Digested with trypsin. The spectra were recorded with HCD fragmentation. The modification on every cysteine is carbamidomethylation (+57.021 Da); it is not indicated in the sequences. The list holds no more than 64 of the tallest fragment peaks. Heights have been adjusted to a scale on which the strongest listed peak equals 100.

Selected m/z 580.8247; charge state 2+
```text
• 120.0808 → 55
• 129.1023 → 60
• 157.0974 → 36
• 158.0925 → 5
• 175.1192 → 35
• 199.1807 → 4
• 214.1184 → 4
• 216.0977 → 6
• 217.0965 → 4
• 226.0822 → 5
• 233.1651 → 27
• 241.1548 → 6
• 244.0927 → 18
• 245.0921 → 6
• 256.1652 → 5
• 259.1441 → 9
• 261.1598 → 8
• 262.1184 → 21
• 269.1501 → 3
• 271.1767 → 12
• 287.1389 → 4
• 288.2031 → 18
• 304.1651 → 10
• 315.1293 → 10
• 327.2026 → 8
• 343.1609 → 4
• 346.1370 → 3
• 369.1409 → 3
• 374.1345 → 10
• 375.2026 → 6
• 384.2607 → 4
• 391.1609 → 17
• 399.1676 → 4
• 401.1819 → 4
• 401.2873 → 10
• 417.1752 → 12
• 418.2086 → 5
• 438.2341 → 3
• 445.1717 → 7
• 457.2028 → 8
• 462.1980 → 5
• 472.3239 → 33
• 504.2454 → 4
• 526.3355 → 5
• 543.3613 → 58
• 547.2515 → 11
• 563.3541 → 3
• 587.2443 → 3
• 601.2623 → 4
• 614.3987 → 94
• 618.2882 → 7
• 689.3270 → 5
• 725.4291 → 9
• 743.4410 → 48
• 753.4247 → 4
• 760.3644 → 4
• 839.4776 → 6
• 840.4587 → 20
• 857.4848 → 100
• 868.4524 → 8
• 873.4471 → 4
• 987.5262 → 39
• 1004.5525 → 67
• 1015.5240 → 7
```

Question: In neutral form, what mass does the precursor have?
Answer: The expression (m/z − 1.00728) × 2 evaluates to 1159.635 Da.

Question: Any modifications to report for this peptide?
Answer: Yes; carbamylation on the N-terminus.

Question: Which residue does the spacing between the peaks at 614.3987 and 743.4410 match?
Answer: The separation is 129.0423, consistent with glutamate (E) at residue mass 129.0426.

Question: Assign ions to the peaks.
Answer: imm(F) at 120.0808 | a1 at 129.1023 | b1 at 157.0974 | y1-NH3 at 158.0925 | y1 at 175.1192 | AAA internal at 214.1184 | NE-CO internal at 216.0977 | NE-H2O internal at 226.0822 | NE internal at 244.0927 | AAI internal at 256.1652 | FN internal at 262.1184 | y2-NH3 at 271.1767 | y2 at 288.2031 | b2 at 304.1651 | NEA internal at 315.1293 | AAAI internal at 327.2026 | EAAA internal at 343.1609 | y3-NH3 at 384.2607 | FNE internal at 391.1609 | b3-NH3 at 401.1819 | y3 at 401.2873 | b3 at 418.2086 | FNEA internal at 462.1980 | y4 at 472.3239 | y5-NH3 at 526.3355 | y5 at 543.3613 | b4 at 547.2515 | b5-NH3 at 601.2623 | y6 at 614.3987 | b5 at 618.2882 | b6 at 689.3270 | y7-H2O at 725.4291 | y7 at 743.4410 | b7 at 760.3644 | y8-H2O at 839.4776 | y8-NH3 at 840.4587 | y8 at 857.4848 | b8 at 873.4471 | y9-NH3 at 987.5262 | y9 at 1004.5525

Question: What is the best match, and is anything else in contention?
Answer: (carb)-LFNEAAAIIR (99%)

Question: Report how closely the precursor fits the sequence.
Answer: The m/z should be 580.8248 in theory, so the error is -0.1 ppm.

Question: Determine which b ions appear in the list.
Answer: b1, b2, b3, b4, b5, b6, b7 and b8.

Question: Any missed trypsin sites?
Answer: It has none.